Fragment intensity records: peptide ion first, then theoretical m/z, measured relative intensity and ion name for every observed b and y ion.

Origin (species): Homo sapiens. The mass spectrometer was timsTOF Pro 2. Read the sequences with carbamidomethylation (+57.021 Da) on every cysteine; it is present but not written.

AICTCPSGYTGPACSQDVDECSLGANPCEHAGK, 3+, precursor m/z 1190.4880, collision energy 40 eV
345.159 ... 32 b3+ / 606.237 ... 50 b5+ / 620.791 ... 100 y12++ / 912.399 ... 46 y8+ / 1111.455 ... 61 b10+ / 1117.449 ... 74 y20++

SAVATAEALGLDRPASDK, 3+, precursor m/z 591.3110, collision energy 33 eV
258.145 ... 21 b3+ / 262.140 ... 28 y2+ / 329.182 ... 21 b4+ / 349.172 ... 22 y3+ / 430.230 ... 19 b5+ / 479.751 ... 23 y9++ /
517.262 ... 7 y5+ / 536.293 ... 28 y10++ / 571.812 ... 23 y11++ / 636.333 ... 68 y12++ / 671.852 ... 49 y13++ / 673.363 ... 44 y6+ /
722.376 ... 37 y14++ / 755.897 ... 15 b16++ / 757.894 ... 100 y15++ / 788.390 ... 17 y7+ / 807.428 ... 54 y16++ / 813.410 ... 19 b17++ /
842.947 ... 29 y17++ / 901.474 ... 37 y8+ / 958.495 ... 47 y9+ / 1071.579 ... 2 y10+ / 1142.616 ... 15 y11+ / 1271.659 ... 7 y12+ /
1342.696 ... 30 y13+

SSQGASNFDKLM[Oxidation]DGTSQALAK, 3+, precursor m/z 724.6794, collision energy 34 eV
303.130 ... 38 b3+ / 331.234 ... 64 y3+ / 360.151 ... 52 b4+ / 402.271 ... 9 y4+ / 431.188 ... 54 b5+ / 519.250 ... 70 y10++ /
530.330 ... 34 y5+ / 617.362 ... 37 y6+ / 641.790 ... 19 b12++ / 697.353 ... 46 y13++ / 699.304 ... 44 b13++ / 770.887 ... 38 y14++ /
775.431 ... 90 y8+ / 827.909 ... 43 y15++ / 871.425 ... 100 y16++ / 906.943 ... 33 y17++ / 921.402 ... 60 b18++ / 935.454 ... 96 y18++ /
1278.672 ... 14 y12+

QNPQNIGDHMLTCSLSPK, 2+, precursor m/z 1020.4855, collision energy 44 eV
331.198 ... 100 y3+ / 691.344 ... 63 y6+ / 695.347 ... 44 b6+ / 792.392 ... 83 y7+ / 905.476 ... 64 y8+

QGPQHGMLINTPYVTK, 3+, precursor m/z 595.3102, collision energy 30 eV
248.160 ... 46 y2+ / 347.229 ... 31 y3+ / 354.700 ... 42 y6++ / 368.663 ... 55 b7++ / 411.721 ... 71 y7++ / 425.205 ... 52 b8++ /
468.263 ... 45 y8++ / 481.747 ... 27 b9++ / 510.292 ... 38 y4+ / 548.258 ... 35 b5+ / 589.293 ... 45 b11++ / 605.279 ... 16 b6+ /
607.345 ... 100 y5+ / 708.393 ... 41 y6+ / 736.320 ... 45 b7+ / 799.922 ... 75 y14++ / 822.436 ... 84 y7+ / 828.432 ... 48 y15++ /
849.404 ... 44 b8+ / 935.520 ... 32 y8+ / 962.488 ... 34 b9+ / 1048.604 ... 28 y9+ / 1177.578 ... 10 b11+ / 1236.666 ... 18 y11+

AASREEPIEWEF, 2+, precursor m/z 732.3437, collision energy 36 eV
295.129 ... 72 y2+ / 481.208 ... 44 y3+ / 515.257 ... 36 b5+ / 610.251 ... 36 y4+ / 644.300 ... 100 b6+ / 723.335 ... 64 y5+ /
741.353 ... 31 b7+ / 820.388 ... 33 y6+ / 854.437 ... 82 b8+ / 949.430 ... 15 y7+ / 983.479 ... 62 b9+ / 1169.559 ... 5 b10+ /
1298.601 ... 37 b11+

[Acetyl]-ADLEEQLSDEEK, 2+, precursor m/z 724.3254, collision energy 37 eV
342.166 ... 47 b3+ / 405.198 ... 44 y3+ / 471.209 ... 49 b4+ / 607.257 ... 70 y5+ / 720.341 ... 25 y6+ / 841.394 ... 30 b7+ /
848.400 ... 100 y7+ / 977.442 ... 52 y8+

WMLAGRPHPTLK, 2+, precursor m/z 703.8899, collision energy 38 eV
318.127 ... 3 b2+ / 361.245 ... 41 y3+ / 431.211 ... 32 b3+ / 458.297 ... 100 y4+ / 595.356 ... 28 y5+ / 715.371 ... 17 b6+ /
812.424 ... 21 b7+ / 905.532 ... 22 y8+ / 949.482 ... 41 b8+ / 976.569 ... 70 y9+ / 1089.653 ... 18 y10+ / 1220.693 ... 29 y11+

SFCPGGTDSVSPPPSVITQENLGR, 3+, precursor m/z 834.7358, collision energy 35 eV
345.224 ... 15 y3+ / 395.138 ... 21 b3+ / 459.267 ... 15 y4+ / 549.213 ... 36 b5+ / 588.310 ... 32 y5+ / 606.234 ... 13 b6+ /
655.857 ... 34 y12++ / 704.383 ... 100 y13++ / 707.282 ... 14 b7+ / 716.369 ... 42 y6+ / 747.899 ... 38 y14++ / 817.416 ... 21 y7+ /
822.309 ... 19 b8+ / 909.341 ... 32 b9+ / 930.500 ... 36 y8+ / 948.987 ... 21 y18++ / 1008.409 ... 31 b10+ / 1029.569 ... 25 y9+ /
1054.535 ... 30 y21++ / 1095.441 ... 43 b11+ / 1116.601 ... 17 y10+ / 1192.494 ... 20 b12+ / 1213.654 ... 17 y11+ / 1310.706 ... 10 y12+ /
1407.759 ... 3 y13+

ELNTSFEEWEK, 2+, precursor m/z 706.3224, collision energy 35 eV
243.134 ... 89 b2+ / 276.155 ... 54 y2+ / 462.235 ... 43 y3+ / 591.277 ... 100 y4+ / 692.325 ... 73 b6+ / 720.320 ... 30 y5+ /
867.388 ... 73 y6+ / 954.420 ... 58 y7+ / 1055.468 ... 75 y8+ / 1169.511 ... 36 y9+